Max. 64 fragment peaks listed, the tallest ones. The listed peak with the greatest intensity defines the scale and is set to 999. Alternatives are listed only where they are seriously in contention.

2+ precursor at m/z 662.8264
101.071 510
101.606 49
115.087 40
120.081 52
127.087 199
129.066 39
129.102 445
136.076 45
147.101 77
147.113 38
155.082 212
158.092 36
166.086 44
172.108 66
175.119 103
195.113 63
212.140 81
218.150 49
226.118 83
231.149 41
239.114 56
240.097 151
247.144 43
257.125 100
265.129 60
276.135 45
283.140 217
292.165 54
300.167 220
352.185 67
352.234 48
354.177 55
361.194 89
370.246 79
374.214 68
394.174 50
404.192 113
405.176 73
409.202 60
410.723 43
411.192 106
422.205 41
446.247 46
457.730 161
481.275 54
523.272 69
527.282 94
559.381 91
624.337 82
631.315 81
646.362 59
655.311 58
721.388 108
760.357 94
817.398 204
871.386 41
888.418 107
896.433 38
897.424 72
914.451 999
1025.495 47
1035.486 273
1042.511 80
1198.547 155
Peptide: GPQQPPASMQQR
Chance of being right: 90%
Other candidates: -
Molecular formula: C54H89N19O18S
Monoisotopic mass: 1323.6354 Da
Explained intensity: 43%
Cleavages seen: 5 of 11
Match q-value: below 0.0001
Protein match: Uncharacterized protein (CHLRE_03g201200v5, A0A2K3DZF1)
Order not fixed by the main ion series: G1-P2, P6-Q11
Peaks accounted for: [(914.451, "y8"), (101.071, "imm Q"), (283.140, "b3"), (155.082, "b2"), (817.398, "y7"), (127.087, "a2"), (457.730, "y8(2+)"), (175.119, "y1"), (1042.511, "y9"), (897.424, "y8-17"), (409.202, "y7(2+)"), (265.129, "b3-18"), (354.177, "internal-PQQ"), (394.174, "b4-17"), (896.433, "y8-18"), (158.092, "y1-17")]

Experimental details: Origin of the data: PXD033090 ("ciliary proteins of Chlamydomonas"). The sample was prepared from Chlamydomonas reinhardtii. The study asks how different transition zone proteins control the protein composition of cilia in Chlamydomonas reinhardtii. Cilia were isolated from wild type and three transition zone mutants (tctn1, cep290, nphp4) and profiled by label-free proteomics. Experimental condition: strain: 21gr (CC-1690, mt+); genotype: wild type; material: cilia. The proteins underwent trypsin digestion. The mass spectrometer used was Q Exactive HF, with HCD as the fragmentation method.